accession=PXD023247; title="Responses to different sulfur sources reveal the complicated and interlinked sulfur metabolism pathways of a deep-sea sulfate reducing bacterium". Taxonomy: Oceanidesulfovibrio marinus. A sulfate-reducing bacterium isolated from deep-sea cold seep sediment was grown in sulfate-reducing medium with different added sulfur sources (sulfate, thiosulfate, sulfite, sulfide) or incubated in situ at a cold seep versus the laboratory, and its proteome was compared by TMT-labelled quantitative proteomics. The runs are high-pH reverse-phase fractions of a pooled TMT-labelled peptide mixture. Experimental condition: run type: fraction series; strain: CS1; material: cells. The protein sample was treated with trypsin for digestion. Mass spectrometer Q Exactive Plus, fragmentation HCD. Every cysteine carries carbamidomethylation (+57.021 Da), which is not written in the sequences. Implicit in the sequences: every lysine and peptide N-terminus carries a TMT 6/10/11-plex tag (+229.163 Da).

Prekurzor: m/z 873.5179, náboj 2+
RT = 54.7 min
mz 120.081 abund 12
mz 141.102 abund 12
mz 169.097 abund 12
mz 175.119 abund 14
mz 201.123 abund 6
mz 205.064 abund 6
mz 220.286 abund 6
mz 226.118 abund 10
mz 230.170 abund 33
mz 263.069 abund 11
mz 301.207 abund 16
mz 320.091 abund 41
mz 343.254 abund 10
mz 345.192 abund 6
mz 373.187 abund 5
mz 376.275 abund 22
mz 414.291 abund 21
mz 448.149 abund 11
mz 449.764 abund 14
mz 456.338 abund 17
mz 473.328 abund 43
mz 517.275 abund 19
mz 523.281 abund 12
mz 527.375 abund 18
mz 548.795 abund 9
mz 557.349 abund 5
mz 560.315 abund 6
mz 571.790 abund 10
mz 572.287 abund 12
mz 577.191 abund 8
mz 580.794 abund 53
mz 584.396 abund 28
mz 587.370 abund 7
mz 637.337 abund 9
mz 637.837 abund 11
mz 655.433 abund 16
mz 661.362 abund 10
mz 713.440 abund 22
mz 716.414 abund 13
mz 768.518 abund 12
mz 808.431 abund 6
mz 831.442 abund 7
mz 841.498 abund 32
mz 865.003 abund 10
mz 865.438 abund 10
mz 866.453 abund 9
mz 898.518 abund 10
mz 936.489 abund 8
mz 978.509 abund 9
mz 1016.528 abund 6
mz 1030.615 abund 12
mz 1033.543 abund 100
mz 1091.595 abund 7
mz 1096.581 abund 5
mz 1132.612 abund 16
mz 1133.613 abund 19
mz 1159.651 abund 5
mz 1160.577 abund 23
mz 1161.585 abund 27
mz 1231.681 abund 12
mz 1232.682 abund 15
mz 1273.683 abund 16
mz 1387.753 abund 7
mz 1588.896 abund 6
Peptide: ALLQLFDENPK (firm)
Elemental formula: C75[13C]8H134N16[15N]2O22; Precursor error: +4.8 ppm; Share of listed intensity explained: 27%; Stretches of unproven order: none
Labelled peaks: y1 at 376.275, y2 at 473.328, y3 at 587.370, y4 at 716.414, y5 at 831.442, y6 at 978.509, y7 at 1091.595, b1 at 301.207, b2 at 414.291, b3 at 527.375, b4 at 655.433, b5 at 768.518, b7 at 1030.615, b8 at 1159.651, p-NH3++ at 865.003, Imm-F at 120.081, cleaved tag at 230.170
Probable second peptide in the scan: LLQEQGM[+15.9949]DLLVVPAGFTASQVR, 3+, precursor 873.15. Ions: y1 at 175.119, b2 at 456.338, y5 at 560.315, b3 at 584.396, y6 at 661.362, b4 at 713.440, y7 at 808.431, b5 at 841.498, b6 at 898.518, y9 at 936.489, y10 at 1033.543, y11 at 1132.612, b8 at 1160.577, y12 at 1231.681